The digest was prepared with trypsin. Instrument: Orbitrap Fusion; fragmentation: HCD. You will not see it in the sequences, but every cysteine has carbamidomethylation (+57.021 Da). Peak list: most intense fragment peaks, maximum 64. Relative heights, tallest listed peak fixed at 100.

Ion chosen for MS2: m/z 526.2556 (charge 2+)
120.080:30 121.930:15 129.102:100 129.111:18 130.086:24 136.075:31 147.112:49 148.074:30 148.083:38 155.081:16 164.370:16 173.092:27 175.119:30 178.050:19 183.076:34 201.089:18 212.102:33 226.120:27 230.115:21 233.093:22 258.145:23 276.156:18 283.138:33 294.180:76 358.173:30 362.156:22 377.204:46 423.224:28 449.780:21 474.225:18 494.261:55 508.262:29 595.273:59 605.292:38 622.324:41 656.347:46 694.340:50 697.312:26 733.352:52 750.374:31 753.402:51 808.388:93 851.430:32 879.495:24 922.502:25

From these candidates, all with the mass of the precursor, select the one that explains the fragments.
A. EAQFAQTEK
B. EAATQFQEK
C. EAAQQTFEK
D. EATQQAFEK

(D)

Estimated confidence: 99%
Ion assignments:
147.112: y1
276.156: y2
423.224: y3
494.261: y4
622.324: y5
750.374: y6
851.430: y7
201.089: b2
129.102: y1-H2O
130.086: y1-NH3
258.145: y2-H2O
605.292: y5-NH3
733.352: y6-NH3
183.076: b2-H2O
173.092: a2
358.173: internal-TQQ
120.080: imm. F